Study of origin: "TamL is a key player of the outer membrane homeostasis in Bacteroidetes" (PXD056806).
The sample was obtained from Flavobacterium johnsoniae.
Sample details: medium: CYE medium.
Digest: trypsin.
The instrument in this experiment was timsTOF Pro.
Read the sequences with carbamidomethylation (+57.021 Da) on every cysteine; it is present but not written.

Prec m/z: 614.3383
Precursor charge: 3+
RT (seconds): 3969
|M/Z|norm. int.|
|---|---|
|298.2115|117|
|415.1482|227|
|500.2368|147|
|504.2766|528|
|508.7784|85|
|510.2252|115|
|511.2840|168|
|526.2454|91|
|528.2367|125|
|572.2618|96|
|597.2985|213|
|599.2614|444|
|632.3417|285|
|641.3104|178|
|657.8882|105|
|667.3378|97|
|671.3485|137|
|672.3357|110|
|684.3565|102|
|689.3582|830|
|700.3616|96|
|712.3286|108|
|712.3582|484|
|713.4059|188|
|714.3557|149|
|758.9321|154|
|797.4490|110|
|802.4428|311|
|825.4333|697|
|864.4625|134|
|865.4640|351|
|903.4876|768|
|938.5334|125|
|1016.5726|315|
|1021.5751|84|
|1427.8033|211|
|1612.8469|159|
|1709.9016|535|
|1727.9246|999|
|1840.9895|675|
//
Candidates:
- LPDSDLAIITIGQGKDGK [99%]
Modified residues: none
Formula: C80H137N21O28
Calculated mass: 1839.9942 Da
Share of listed intensity explained: 69%
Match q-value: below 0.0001
Protein: Outer membrane transport energization protein ExbD (Fjoh_0492, A5FMP3)
Residues: 54-71
Organism: Flavobacterium johnsoniae
Order taken from the database: P2-D5, G14-K18
Peak identities: [(504.2766, "y5"), (632.3417, "y6"), (689.3582, "y7"), (802.4428, "y8"), (903.4876, "y9"), (1016.5726, "y10"), (1727.9246, "y17"), (864.4625, "y17^2"), (528.2367, "b5"), (641.3104, "b6"), (712.3582, "b7"), (825.4333, "b8"), (938.5334, "b9"), (671.3485, "y7-H2O"), (672.3357, "y7-NH3"), (1612.8469, "y16-H2O"), (1709.9016, "y17-H2O"), (510.2252, "b5-H2O"), (1021.5751, "b10-H2O"), (500.2368, "a5"), (684.3565, "a7"), (298.2115, "internal-LAI"), (415.1482, "internal-PDSD")]